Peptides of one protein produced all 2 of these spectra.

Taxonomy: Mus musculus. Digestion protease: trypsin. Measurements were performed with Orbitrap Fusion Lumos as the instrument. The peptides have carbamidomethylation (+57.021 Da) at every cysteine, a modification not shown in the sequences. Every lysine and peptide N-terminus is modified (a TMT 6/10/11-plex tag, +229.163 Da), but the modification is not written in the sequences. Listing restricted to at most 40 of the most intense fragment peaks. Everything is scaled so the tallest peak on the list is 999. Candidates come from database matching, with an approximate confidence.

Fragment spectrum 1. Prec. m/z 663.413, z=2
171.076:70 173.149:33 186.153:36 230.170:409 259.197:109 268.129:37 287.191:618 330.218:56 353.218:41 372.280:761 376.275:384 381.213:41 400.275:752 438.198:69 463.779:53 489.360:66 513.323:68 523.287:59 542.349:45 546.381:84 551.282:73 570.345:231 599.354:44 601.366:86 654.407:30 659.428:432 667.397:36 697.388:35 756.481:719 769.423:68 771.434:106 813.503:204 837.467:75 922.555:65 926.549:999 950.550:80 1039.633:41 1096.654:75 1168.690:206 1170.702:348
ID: GLP(+15.99)GPP(+15.99)GIK (probable, 90%)
Ions assigned:
- int. P(+15.99)G, 171.076
- intact tag, 230.170
- a1, 259.197
- int. P(+15.99)GP, 268.129
- b1, 287.191
- y4^2+, 330.218
- a2, 372.280
- y1, 376.275
- int. LP(+15.99)GP, 381.213
- b2, 400.275
- int. P(+15.99)GPP(+15.99)G, 438.198
- y7^2+, 463.779
- y2, 489.360
- b3, 513.323
- a4, 542.349
- y3, 546.381
- int. P(+15.99)GPP(+15.99)GI, 551.282
- b4, 570.345
- precursor-H2O^2+, 654.407
- y4, 659.428
- b5, 667.397
- y5, 756.481
- y6, 813.503
- b7, 837.467
- a8, 922.555
- y7, 926.549
- b8, 950.550
- y8, 1039.633

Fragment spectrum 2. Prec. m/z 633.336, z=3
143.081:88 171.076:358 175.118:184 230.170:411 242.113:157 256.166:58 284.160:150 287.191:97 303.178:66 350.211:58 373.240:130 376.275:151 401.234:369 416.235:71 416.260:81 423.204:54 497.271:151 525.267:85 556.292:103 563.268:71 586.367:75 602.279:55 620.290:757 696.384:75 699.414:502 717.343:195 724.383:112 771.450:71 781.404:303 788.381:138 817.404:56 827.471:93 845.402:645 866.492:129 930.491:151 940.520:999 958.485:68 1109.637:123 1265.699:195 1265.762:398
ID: GEM(+15.99)GPAGIP(+15.99)GAP(+15.99)GLIGAR (probable, 90%)
Ions assigned:
- int. P(+15.99)G-CO, 143.081
- int. P(+15.99)G, 171.076
- y1, 175.118
- intact tag, 230.170
- int. P(+15.99)GA, 242.113
- int. GIP(+15.99), 284.160
- b1, 287.191
- y3, 303.178
- y7^2+, 350.211
- b2, 416.235
- y4, 416.260
- int. P(+15.99)GAP(+15.99)GL, 525.267
- b4-CH4SO, 556.292
- b3, 563.268
- y6, 586.367
- b4-H2O, 602.279
- b4, 620.290
- y7, 699.414
- b5, 717.343
- b6-CH4SO, 724.383
- b7-CH4SO, 781.404
- b6, 788.381
- a7, 817.404
- y9, 827.471
- b7, 845.402
- a8, 930.491
- y10, 940.520
- b8, 958.485

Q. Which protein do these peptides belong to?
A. Collagen alpha-1(III) chain (Col3a1, P08121).

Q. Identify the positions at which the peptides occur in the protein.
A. GLPGPPGIK (242-250), GEMGPAGIPGAPGLIGAR (395-412).

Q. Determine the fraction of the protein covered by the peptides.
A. 27 of 1464 amino acid residues (2%).